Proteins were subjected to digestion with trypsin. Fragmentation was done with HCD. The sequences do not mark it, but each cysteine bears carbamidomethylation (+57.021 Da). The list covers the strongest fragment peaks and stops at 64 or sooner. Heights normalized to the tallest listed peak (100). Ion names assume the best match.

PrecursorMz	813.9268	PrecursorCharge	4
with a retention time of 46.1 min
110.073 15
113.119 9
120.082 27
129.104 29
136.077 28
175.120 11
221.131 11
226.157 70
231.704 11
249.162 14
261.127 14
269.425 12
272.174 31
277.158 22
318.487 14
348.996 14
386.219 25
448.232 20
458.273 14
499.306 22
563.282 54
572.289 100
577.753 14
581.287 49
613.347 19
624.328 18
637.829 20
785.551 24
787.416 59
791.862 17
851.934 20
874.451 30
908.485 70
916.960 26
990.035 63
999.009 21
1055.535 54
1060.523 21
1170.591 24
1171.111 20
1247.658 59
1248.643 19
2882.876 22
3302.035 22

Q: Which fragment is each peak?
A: y1 +R at 175.120, y2 +P at 272.174, y3 +N at 386.219, y4 +L at 499.306, y5 +N at 613.347, y7 +SS at 787.416, y8 +S at 874.451, y11 +PYI at 1247.658, y11++ at 624.328, y15++ at 851.934, y16++ +L at 908.485, y17++ +Y at 990.035, b8 at 1060.523, b9++ +T at 581.287, b10++ +L at 637.829, b7-H2O++ at 448.232, b9-H2O++ at 572.289, int. PK at 226.157, int. LY-CO at 249.162, int. PY at 261.127, int. LY at 277.158, immonium H at 110.073, immonium F at 120.082, immonium Y at 136.077

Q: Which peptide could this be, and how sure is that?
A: EEIRHFTFTLYLETPKPYISSSNLNPR (99%)

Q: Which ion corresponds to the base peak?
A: The m/z 572.289 peak is b9-H2O++, meaning the first 9 residues (EEIRHFTFT), charge 2+ after loss of water.

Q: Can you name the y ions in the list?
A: y1, y2, y3, y4, y5, y7, y8, y11, y15, y16 and y17.

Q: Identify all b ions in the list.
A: b8, b9 and b10.